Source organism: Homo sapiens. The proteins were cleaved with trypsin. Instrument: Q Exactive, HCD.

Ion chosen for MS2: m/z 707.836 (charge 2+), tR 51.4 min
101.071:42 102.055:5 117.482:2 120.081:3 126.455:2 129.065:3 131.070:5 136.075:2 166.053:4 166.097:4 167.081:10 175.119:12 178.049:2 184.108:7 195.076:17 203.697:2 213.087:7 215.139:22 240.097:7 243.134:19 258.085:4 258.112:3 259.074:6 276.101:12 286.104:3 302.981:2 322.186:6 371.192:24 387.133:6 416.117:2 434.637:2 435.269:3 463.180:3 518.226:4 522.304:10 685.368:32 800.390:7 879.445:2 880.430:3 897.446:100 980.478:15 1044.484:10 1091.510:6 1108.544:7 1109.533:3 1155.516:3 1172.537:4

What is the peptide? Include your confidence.
LEQM[Oxidation]PDYSIFR 0.99

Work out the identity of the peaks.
{"101.071": "imm Q", "102.055": "imm E", "120.081": "imm F", "136.075": "imm Y", "175.119": "y1", "213.087": "internal-PD", "215.139": "a2", "243.134": "b2", "276.101": "internal-QM[Oxidation]", "322.186": "y2", "371.192": "b3", "435.269": "y3", "463.180": "internal-PDYS", "518.226": "b4", "522.304": "y4", "685.368": "y5", "800.390": "y6", "879.445": "y7-H2O", "880.430": "y7-NH3", "897.446": "y7", "980.478": "y8-CH4SO", "1044.484": "y8", "1108.544": "y9-CH4SO", "1155.516": "y9-NH3", "1172.537": "y9"}

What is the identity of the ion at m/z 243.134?
The peak at m/z 243.134 belongs to b2, i.e. the first 2 residues (LE), charge 1+.

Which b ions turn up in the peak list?
b2, b3 and b4.

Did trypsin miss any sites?
Missed cleavages: none.